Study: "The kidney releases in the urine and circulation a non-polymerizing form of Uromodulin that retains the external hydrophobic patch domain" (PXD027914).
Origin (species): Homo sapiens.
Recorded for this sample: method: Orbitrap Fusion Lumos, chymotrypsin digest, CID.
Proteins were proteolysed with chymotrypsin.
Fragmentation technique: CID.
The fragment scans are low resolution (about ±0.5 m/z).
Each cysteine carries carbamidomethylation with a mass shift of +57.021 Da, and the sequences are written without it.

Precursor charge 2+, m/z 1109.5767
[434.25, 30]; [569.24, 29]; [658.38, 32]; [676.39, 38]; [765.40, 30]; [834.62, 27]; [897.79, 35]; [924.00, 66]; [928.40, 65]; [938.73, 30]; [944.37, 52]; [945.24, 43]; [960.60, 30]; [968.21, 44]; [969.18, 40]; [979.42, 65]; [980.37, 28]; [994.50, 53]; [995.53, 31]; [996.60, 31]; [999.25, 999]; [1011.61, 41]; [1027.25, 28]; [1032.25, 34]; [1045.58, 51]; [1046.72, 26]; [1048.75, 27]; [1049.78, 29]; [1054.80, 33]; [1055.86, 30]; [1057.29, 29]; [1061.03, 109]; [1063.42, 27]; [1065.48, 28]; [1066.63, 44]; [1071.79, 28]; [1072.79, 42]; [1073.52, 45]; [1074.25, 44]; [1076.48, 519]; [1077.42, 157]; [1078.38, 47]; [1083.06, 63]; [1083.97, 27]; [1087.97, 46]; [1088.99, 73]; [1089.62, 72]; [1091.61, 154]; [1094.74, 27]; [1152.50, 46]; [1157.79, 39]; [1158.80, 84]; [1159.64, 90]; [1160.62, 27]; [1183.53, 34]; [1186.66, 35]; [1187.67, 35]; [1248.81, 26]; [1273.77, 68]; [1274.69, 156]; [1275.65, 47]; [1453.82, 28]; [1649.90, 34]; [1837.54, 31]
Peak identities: 569.24 -> y5, 765.40 -> y7 +PV, 994.50 -> y10 +SAA, 1152.50 -> y12 +GT, 1045.58 -> y21^2, 1074.25 -> y22^2 +G, 1066.63 -> b11, 1453.82 -> b16, 1649.90 -> b18 +PV, 1048.75 -> b11-H2O, 995.53 -> y10+i
Peptide call: AGLVEKVQAAVGTSAAPVPSDNH
Match probability: 0.90
Chemical formula: C95H156N28O33
Theoretical neutral mass: 2217.1390 Da
Precursor error: -0.1 ppm
Share of listed intensity explained: 9%
Bond coverage: 6 of 22
Source protein: Apolipoprotein E (APOE, P02649)
Taxon: Homo sapiens
Observed mass: 2217.139 Da
Order not shown by the fragments: L3-V11, G12-T13, S14-A16, P17-V18, P19-H23